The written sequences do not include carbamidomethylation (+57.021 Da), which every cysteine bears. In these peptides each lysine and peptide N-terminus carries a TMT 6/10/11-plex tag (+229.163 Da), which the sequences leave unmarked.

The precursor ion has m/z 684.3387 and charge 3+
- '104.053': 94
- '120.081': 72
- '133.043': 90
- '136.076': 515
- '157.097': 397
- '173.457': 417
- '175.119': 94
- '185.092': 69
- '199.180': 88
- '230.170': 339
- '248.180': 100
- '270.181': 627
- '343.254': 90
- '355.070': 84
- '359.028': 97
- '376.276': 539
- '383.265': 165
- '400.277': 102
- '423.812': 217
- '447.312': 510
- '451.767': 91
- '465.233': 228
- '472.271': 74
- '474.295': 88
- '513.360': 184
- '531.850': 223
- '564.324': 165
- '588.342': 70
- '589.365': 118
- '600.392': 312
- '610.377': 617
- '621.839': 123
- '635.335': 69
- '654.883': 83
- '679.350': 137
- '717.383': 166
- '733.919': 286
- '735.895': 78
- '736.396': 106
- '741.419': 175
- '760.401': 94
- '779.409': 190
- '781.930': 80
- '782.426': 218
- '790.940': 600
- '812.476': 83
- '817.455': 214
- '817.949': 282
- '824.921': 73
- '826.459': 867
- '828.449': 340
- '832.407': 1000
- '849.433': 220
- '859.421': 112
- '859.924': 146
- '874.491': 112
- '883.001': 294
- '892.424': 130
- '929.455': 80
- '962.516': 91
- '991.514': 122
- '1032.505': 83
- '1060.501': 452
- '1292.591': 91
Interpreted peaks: y1 (376.276), y2 (447.312), y3 (610.377), y4 (741.419), y5 (828.449), y6 (991.514), b1 (343.254), b2 (474.295), b3 (588.342), b4 (717.383), b5 (832.407), b6 (929.455), b7 (1060.501), b9-H2O (1292.591), a7 (1032.505), imm(M) (104.053), imm(Y) (136.076), tag ion (230.170)
Interpretation: LMNEDPMYSMYAK
Confidence: firm, 99%
Alternatives: nothing close
PTMs: only the fixed ones
Chemical formula: C85[13C]8H145N17[15N]2O26S3
Calculated mass: 2049.9979 Da
Intensity explained: 38%
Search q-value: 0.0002
Protein: Signal transducing adapter molecule 1 (STAM, Q92783)
Residues: 374-386
Protein's organism: Homo sapiens
Neutral mass: 2049.994 Da
Residues whose order the peaks leave open: none

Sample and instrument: Sample species: Homo sapiens. Sample conditions: material: sperm from semen; clinical group: normal. Protein cleavage by trypsin. Instrument: Orbitrap Fusion, HCD.